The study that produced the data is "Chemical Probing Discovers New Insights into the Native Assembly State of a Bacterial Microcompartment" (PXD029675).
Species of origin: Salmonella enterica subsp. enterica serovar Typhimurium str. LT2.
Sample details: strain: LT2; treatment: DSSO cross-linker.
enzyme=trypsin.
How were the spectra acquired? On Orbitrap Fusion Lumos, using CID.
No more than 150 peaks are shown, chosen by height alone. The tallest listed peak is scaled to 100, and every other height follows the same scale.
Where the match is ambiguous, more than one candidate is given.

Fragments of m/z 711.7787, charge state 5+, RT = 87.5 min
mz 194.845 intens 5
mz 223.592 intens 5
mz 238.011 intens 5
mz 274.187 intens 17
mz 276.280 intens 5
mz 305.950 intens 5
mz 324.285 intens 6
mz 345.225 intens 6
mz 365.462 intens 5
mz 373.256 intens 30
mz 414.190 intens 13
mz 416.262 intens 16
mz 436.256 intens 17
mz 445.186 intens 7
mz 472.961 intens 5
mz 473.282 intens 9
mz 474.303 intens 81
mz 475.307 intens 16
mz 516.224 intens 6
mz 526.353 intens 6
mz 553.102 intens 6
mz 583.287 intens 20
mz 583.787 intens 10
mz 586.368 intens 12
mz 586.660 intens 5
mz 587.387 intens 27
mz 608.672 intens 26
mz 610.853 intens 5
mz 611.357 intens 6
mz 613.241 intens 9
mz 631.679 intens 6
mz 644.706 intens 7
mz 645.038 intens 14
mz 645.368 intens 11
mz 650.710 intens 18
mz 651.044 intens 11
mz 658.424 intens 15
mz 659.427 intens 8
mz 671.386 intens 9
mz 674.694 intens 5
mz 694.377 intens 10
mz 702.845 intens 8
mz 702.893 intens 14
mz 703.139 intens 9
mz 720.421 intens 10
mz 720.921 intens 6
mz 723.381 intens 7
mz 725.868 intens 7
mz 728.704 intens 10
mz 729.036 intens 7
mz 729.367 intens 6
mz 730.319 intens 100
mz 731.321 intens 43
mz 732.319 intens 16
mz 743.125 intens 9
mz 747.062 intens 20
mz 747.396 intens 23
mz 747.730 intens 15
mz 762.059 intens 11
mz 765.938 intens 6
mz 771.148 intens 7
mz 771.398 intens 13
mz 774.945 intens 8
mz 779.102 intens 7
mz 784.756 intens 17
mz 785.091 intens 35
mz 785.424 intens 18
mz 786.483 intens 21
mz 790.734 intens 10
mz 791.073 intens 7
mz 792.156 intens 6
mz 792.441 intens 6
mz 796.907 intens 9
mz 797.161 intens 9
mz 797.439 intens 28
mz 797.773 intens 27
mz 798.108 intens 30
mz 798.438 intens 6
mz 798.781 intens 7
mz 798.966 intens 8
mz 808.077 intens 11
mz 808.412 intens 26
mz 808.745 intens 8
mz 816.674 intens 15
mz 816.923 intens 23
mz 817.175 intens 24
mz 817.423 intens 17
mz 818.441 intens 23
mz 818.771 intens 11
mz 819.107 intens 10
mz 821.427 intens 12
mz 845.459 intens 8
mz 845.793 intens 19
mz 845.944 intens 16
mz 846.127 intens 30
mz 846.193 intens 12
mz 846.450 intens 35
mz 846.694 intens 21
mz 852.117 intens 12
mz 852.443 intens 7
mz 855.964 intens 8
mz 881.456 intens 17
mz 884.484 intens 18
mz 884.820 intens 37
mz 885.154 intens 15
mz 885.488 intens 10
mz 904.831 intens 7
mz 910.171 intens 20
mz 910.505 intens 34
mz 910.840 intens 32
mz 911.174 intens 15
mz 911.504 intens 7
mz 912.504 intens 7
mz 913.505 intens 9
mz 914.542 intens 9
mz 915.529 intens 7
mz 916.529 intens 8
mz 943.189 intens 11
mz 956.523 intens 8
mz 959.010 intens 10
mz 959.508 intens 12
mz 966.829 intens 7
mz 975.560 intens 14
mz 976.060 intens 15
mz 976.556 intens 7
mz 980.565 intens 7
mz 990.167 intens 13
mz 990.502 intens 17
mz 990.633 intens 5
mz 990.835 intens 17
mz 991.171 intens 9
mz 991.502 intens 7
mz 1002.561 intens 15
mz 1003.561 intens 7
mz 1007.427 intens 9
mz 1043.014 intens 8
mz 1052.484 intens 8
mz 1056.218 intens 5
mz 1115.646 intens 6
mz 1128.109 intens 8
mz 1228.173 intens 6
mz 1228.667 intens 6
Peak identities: 274.187 y2+ | 373.256 y3+ | 474.303 y4+ | 587.387 y5+ | 658.424 y6+ | 786.483 y7+ | 915.529 y8+ | 1002.561 y9+ | 1115.646 y10+ | 797.439 y24+++ | 910.171 y28+++ | 445.186 b4+ | 516.224 b5+ | 730.319 b7+ | 1052.484 b11+ | 956.523 y19-NH3++ | 613.241 b6-H2O+ | 436.256 internal-PPGAL | 475.307 y4+ isotope | 659.427 y6+ isotope | 731.321 b7+ isotope | 732.319 b7+ 2nd isotope | 797.773 y24+++ isotope | 798.108 y24+++ 2nd isotope | 798.438 y24+++ 3rd isotope | 910.505 y28+++ isotope | 910.840 y28+++ 2nd isotope | 911.174 y28+++ 3rd isotope | 916.529 y8+ isotope | 1003.561 y9+ isotope
Putative peptide: GQC[Carbamidomethyl]VADVPPGALGAPVHASIDGIVSAISEQAITVVR (prob. 85%)
Precursor mass error: +0.2 ppm; Matched intensity: 34%; Backbone bonds with an ion: 15 of 35; Neutral mass: 3553.857 Da